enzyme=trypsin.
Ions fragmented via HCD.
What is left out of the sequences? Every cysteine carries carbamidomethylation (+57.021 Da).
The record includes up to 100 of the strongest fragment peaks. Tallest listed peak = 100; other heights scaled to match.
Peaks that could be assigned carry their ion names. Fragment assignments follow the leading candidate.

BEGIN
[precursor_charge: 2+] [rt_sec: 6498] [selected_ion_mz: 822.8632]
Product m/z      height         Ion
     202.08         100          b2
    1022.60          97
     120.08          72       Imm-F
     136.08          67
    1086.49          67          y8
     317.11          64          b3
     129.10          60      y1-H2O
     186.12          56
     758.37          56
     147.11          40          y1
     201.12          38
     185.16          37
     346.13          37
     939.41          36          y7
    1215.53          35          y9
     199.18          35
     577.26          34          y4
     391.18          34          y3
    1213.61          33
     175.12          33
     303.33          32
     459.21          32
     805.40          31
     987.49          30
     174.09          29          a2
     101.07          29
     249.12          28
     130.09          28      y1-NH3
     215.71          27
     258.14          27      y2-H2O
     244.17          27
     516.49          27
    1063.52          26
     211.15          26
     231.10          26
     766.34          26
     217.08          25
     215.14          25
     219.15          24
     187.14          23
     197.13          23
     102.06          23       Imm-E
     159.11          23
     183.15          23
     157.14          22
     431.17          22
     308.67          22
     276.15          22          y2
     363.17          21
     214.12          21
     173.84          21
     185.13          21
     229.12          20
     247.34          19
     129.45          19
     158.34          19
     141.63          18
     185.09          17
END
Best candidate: NSDLEFNTFWDEK
Conf.: 0.99
Modified residues: none
Formula: C74H101N17O26
Monoisotopic mass: 1643.7104 Da
Precursor mass error: +0.9 ppm
Explained intensity: 34%
Bond coverage: 9 of 12
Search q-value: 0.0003